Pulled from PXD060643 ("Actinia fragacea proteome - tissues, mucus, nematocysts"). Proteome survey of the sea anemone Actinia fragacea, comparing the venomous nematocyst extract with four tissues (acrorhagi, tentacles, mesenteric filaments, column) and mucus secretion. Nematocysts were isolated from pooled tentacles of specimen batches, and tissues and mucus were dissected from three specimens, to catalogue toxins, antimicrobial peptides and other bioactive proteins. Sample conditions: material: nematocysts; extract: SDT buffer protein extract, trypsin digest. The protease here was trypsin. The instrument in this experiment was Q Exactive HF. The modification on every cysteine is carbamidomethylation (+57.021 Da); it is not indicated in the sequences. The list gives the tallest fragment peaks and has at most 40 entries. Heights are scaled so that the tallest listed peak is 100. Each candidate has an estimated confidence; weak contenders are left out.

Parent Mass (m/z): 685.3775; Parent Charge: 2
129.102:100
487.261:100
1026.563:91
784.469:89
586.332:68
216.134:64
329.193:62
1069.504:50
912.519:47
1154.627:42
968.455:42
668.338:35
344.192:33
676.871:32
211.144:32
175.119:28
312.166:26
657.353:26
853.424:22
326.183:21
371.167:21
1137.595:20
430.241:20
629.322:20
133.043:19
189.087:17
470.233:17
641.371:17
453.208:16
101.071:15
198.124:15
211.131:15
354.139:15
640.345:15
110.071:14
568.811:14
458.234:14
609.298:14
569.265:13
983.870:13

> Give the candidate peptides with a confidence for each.
SKQNQVVVGTPGR, high, 90%

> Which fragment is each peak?
175.119: y1
329.193: y3
430.241: y4
487.261: y5
586.332: y6
784.469: y8
912.519: y9
1026.563: y10
1154.627: y11
216.134: b2
344.192: b3
458.234: b4
312.166: y3-17
470.233: y5-17
1137.595: y11-17
568.811: y11-18^2+
198.124: b2-18
326.183: b3-18
569.265: b5-17
668.338: b6-17
676.871: p-17^2+
371.167: internal QNQ
101.071: Q immonium

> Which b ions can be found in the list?
b2, b3 and b4.

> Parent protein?
RNA helicase (LOC116293930, A0A6P8HNP3, Actinia tenebrosa), residues 155 to 167.